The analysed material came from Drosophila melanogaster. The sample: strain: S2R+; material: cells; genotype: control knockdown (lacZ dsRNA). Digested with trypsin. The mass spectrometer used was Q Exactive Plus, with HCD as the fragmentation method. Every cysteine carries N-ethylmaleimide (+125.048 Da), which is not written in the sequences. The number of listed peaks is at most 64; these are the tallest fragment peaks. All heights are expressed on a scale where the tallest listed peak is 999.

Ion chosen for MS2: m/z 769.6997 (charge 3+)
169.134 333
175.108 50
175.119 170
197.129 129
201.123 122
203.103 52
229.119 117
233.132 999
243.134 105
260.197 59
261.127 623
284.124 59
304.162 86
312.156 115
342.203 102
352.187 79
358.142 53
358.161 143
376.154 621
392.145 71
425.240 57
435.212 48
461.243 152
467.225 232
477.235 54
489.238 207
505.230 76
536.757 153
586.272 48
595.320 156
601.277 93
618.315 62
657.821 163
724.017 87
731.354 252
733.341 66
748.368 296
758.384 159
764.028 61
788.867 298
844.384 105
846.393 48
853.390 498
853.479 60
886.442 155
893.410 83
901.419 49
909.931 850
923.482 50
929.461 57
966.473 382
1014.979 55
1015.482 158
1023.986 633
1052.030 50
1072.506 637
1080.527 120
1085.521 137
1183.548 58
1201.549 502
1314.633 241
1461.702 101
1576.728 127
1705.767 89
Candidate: M(ox)LDILEDFLEGEQYKYER
ID confidence: firm, 99%
PTMs: oxidation on M1 | Formula: C103H155N23O35S | Theoretical neutral mass: 2306.0777 Da | Precursor error: -0.2 ppm | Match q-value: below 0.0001 | Order not shown by the fragments: none
What each peak is:
m/z 175.119: y_1
m/z 304.162: y_2
m/z 467.225: y_3
m/z 595.320: y_4
m/z 758.384: y_5
m/z 886.442: y_6
m/z 1015.482: y_7
m/z 1072.506: y_8
m/z 536.757: y_8^2
m/z 1201.549: y_9
m/z 601.277: y_9^2
m/z 1314.633: y_10
m/z 657.821: y_10^2
m/z 1461.702: y_11
m/z 1576.728: y_12
m/z 788.867: y_12^2
m/z 1705.767: y_13
m/z 853.390: y_13^2
m/z 909.931: y_14^2
m/z 966.473: y_15^2
m/z 1023.986: y_16^2
m/z 1080.527: y_17^2
m/z 261.127: b_2
m/z 376.154: b_3
m/z 489.238: b_4
m/z 846.393: b_7
m/z 435.212: y_6-17^2
m/z 1183.548: y_9-18
m/z 844.384: y_13-18^2
m/z 901.419: y_14-17^2
m/z 1014.979: y_16-18^2
m/z 197.129: b_2-64
m/z 312.156: b_3-64
m/z 358.142: b_3-18
m/z 425.240: b_4-64
m/z 929.461: b_8-64
m/z 233.132: a_2
m/z 461.243: a_4
m/z 748.368: parent-64^3
m/z 764.028: parent-17^3
m/z 201.123: internal-LD-28
m/z 229.119: internal-LD
m/z 243.134: internal-LE
m/z 342.203: internal-LDI
m/z 358.161: internal-LED
m/z 392.145: internal-EDF
m/z 505.230: internal-LEDF